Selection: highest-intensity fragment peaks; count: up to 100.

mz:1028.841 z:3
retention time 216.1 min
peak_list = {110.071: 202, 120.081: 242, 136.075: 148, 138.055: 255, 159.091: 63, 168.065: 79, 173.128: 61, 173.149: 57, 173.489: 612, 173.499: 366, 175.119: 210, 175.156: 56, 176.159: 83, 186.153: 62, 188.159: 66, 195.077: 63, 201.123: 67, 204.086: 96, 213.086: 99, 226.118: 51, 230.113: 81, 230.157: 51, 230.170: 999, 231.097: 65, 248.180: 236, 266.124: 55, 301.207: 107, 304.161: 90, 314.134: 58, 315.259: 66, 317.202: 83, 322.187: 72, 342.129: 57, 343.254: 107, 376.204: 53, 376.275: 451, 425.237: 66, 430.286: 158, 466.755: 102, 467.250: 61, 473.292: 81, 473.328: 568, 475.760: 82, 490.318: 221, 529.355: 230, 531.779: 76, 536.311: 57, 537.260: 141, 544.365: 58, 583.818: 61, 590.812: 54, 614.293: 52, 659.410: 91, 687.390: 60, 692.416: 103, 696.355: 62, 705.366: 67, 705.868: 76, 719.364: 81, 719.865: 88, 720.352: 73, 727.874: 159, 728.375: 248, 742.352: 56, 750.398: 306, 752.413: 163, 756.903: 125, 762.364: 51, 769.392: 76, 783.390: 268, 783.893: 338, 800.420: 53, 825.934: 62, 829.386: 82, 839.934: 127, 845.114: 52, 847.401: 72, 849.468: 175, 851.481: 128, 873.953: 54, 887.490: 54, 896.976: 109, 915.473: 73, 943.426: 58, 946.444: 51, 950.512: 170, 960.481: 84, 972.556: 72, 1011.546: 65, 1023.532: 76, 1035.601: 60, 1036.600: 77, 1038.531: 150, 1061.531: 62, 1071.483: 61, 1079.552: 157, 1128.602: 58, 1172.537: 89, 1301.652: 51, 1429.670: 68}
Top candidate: (+229.16)-ASFTNVTETQFTVSGLTQNSQYEFR
Estimated probability: 99%
Also possible: n/a
Modified residues: a TMT 6/10/11-plex tag on the N-terminus
Molecular formula: C133[13C]4H207N34[15N]O46
Theoretical neutral mass: 3083.5039 Da
Share of listed intensity explained: 25%
Precursor neutral mass: 3083.501 Da
Residues whose order the peaks leave open: S2-N5, T9-V13, S14-L16
Annotated peaks: 175.119 y1, 322.187 y2, 226.118 y3++, 614.293 y4, 742.352 y5, 829.386 y6, 943.426 y7, 1071.483 y8, 1172.537 y9, 1429.670 y12, 301.207 b1, 750.398 b5, 849.468 b6, 950.512 b7, 1079.552 b8, 120.081 imm. F, 136.075 imm. Y, 230.170 intact tag

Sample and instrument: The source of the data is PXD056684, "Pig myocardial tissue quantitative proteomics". Taxon: Sus scrofa domesticus. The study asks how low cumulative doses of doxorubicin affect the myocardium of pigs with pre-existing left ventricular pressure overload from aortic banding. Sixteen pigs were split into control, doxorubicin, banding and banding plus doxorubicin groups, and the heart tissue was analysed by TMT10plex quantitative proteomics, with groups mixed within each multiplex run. Protein cleavage by trypsin. The peptide ions were fragmented by HCD; the mass spectrometer was Orbitrap Fusion.